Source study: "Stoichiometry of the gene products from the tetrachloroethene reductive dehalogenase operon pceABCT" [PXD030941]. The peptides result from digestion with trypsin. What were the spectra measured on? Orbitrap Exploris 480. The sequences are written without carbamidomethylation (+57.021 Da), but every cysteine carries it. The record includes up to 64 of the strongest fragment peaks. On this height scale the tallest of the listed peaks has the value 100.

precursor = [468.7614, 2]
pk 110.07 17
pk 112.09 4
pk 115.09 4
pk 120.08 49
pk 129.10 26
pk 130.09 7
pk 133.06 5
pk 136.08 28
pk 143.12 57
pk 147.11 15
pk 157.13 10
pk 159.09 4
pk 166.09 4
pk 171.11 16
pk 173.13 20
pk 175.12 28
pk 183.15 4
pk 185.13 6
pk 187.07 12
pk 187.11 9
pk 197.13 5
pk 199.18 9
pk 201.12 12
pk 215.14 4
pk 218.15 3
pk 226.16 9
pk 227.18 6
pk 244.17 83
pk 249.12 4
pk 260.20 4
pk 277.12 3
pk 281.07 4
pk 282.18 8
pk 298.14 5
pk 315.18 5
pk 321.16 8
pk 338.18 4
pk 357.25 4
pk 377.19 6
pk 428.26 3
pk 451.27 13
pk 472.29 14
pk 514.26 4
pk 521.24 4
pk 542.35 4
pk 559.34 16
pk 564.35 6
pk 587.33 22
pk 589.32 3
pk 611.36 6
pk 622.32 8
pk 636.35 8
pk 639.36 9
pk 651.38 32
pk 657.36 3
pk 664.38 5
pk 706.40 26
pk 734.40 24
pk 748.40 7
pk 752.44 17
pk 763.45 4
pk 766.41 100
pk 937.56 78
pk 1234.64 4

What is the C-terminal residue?
It is arginine (R).

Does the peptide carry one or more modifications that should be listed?
No, nothing to report.

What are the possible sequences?
AVDSLLYR [very strong]

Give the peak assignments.
ion	m/z
y(1)	175.12
y(2)	338.18
y(3)	451.27
y(4)	564.35
y(5)	651.38
y(6)	766.41
b(2)	171.11
y(2)-NH3	321.16
y(6)-H2O	748.40
a(2)	143.12
immonium R-NH3	112.09
immonium Y	136.08

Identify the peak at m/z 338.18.
The ion y(2) gives the peak at m/z 338.18; it corresponds to the last 2 residues (YR), charge 1+.

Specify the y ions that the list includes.
y1, y2, y3, y4, y5 and y6.

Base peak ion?
mz=766.41; ion=y(6); description=the last 6 residues (DSLLYR), charge 1+